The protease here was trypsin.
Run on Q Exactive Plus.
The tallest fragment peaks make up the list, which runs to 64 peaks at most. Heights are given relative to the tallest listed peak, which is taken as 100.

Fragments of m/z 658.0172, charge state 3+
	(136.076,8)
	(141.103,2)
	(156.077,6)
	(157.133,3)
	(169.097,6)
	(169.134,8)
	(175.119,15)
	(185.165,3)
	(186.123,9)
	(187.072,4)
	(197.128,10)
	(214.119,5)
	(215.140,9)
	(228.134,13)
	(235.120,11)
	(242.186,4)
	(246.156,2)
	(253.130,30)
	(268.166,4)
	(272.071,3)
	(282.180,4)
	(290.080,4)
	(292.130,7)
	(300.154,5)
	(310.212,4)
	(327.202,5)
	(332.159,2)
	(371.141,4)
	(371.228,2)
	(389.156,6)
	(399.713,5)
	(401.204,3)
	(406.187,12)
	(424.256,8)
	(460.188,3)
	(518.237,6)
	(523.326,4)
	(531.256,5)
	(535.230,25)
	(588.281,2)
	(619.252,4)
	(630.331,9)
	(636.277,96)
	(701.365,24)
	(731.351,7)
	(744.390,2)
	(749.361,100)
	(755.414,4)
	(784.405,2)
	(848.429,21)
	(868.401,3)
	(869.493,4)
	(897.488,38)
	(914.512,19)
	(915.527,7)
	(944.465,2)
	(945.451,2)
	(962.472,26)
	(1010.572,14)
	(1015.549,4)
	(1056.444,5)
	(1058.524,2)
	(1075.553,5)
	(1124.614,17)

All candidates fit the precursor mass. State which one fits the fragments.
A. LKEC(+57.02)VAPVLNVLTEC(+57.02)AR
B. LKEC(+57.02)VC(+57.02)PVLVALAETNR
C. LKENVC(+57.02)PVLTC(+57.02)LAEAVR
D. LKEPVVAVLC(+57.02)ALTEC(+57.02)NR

A. Matched b and y ions: 18 for A, 5 for B, 4 for C and 3 for D.

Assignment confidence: 99%
Fragment assignments: y1 = 175.12, y2 = 246.16, y3 = 406.19, y4 = 535.23, y5 = 636.28, y6 = 749.36, y7 = 848.43, y8 = 962.47, y9 = 1075.55, b2 = 242.19, b3 = 371.23, b4 = 531.26, b5 = 630.33, b6 = 701.37, b7(2+) = 399.71, b8 = 897.49, b9 = 1010.57, b10 = 1124.61, y3-NH3 = 389.16, y5-NH3 = 619.25, y6-H2O = 731.35, y8-H2O = 944.47, y8-NH3 = 945.45, y9-NH3 = 1058.52, a8 = 869.49, int AP-CO = 141.10, int AP = 169.10, int PV-CO = 169.13, int NV-CO = 186.12, int PV = 197.13, int NV = 214.12, int LT = 215.14, int LN = 228.13, int VAP = 268.17, int EC(+57.02)-H2O = 272.07, int EC(+57.02) = 290.08, int PVL = 310.21, int VLN = 327.20, int PVLN = 424.26, int EC(+57.02)VA = 460.19, int PVLNV = 523.33